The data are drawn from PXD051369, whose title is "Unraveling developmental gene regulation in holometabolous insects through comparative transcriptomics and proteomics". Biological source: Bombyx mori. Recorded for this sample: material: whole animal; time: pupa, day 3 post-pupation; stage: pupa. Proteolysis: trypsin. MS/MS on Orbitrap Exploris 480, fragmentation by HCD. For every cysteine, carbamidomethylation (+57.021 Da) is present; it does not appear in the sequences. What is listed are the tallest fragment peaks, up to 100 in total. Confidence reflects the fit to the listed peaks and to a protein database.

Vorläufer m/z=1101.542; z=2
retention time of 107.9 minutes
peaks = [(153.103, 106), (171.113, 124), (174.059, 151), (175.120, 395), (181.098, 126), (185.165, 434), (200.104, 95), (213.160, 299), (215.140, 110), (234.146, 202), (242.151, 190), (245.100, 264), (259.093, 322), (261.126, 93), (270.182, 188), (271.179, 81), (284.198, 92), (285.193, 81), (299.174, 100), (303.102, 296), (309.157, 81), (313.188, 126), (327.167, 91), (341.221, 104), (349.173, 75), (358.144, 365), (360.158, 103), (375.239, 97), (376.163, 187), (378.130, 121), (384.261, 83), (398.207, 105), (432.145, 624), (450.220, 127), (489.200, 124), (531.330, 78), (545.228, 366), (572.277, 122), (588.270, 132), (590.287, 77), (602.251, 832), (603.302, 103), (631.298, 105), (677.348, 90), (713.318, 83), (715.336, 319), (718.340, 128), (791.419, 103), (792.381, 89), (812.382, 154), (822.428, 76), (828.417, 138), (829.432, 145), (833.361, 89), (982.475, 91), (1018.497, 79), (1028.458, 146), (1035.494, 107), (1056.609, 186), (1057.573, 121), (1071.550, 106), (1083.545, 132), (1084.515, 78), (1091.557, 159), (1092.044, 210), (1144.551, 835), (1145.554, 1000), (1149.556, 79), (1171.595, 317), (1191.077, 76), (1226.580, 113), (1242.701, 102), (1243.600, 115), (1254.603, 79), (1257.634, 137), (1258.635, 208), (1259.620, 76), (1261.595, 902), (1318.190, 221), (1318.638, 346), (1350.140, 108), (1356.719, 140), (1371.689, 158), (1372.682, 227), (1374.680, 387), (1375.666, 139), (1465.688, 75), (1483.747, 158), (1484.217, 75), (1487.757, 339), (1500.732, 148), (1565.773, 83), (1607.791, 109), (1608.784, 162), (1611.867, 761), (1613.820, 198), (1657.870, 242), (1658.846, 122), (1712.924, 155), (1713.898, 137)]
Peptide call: [Acetyl]-MEEIGIILPEKDDQVTDSK 0.99
Bonds covered: 14 of 18; Neutral mass: 2201.069 Da
Peak labels: b1 = 174.06 | y2 = 234.15 | internal IGI = 284.20 | b2 = 303.10 | y3 = 349.17 | b3 = 432.15 | y4 = 450.22 | b4 = 545.23 | b5 = 602.25 | y11++ = 631.30 | y6 = 677.35 | b6 = 715.34 | y7 = 792.38 | b7 = 828.42 | y15++ = 829.43 | y9 = 1035.49 | y11 = 1261.60 | y12 = 1374.68 | y13 = 1487.76 | y15 = 1657.87
Further peaks fit a co-eluting peptide: VIMDELQNLPTLDDEALDR, 2+, precursor 1100.56. Ions: y1 = 175.12 | b2 = 213.16 | b5 = 588.27 | y6 = 718.34 | y7 = 833.36 | y10 = 1144.55 | y11 = 1257.63